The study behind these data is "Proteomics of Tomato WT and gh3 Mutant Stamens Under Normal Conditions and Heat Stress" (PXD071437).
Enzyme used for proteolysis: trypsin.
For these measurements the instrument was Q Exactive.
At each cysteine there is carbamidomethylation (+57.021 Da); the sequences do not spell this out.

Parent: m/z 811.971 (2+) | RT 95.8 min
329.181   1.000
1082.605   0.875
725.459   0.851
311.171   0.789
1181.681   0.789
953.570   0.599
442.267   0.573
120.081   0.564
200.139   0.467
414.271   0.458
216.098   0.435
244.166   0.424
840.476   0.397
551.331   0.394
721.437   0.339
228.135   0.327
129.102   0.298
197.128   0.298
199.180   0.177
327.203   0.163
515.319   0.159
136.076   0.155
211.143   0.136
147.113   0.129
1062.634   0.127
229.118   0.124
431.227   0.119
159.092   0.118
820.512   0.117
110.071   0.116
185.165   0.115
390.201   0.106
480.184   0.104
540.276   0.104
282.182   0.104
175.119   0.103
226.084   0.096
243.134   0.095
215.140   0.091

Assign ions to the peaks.
129.102 [y1-H2O]; 147.113 [y1]; 197.128 [b2-H2O]; 200.139 [int. NL-CO]; 211.143 [int. PL]; 215.140 [b2]; 216.098 [int. TN]; 228.135 [int. NL]; 229.118 [int. VE]; 243.134 [int. EI]; 244.166 [y2]; 282.182 [int. PLA]; 311.171 [b3-H2O]; 327.203 [int. NLV]; 329.181 [b3]; 414.271 [a4]; 442.267 [b4]; 515.319 [y5]; 725.459 [y7]; 840.476 [y8]; 953.570 [y9]; 1082.605 [y10]; 1181.681 [y11]

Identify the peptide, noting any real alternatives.
LTNLVEIDPLASLPK
Confidence in the match: very high

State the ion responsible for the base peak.
m/z 329.181 = b3; the first 3 residues (LTN), charge 1+.

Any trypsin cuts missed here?
None were missed.